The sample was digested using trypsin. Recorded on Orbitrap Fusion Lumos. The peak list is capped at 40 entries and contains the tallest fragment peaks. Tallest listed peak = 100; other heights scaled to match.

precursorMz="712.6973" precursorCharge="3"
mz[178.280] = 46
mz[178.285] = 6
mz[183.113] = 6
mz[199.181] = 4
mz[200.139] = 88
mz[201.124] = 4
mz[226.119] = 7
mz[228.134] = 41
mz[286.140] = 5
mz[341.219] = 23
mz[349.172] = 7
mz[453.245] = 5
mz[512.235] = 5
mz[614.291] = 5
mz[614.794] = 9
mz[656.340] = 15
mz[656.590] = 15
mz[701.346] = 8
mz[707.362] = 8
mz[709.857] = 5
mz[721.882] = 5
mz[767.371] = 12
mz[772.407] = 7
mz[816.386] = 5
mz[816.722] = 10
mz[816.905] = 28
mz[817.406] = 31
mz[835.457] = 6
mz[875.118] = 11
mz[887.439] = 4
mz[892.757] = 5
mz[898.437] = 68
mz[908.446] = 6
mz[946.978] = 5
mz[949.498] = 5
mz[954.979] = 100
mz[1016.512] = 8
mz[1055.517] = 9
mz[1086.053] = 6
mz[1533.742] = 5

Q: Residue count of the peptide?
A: 18 amino acid residues.

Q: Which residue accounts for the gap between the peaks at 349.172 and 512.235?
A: The interval measures 163.063 and matches tyrosine (Y), residue mass 163.063.

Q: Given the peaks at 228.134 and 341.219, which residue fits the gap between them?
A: Observed difference: 113.085. Matching residue: leucine or isoleucine (L/I). Residue mass: 113.084.

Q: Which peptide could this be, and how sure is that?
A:
  NILYVDQGFHNPLLYSDK	99%

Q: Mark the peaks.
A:
200.139 → a2
228.134 → b2
341.219 → b3
349.172 → y3
512.235 → y4
701.346 → b6-NH3
709.857 → y12^2
767.371 → y13^2
816.905 → y14^2
817.406 → y14^2+i
835.457 → y7
898.437 → y15^2
949.498 → y8
954.979 → y16^2
1533.742 → y13

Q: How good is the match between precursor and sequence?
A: Calculated m/z: 712.6969; error: +0.6 ppm.

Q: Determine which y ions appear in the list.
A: y3, y4, y7, y8, y12, y13, y14, y15 and y16.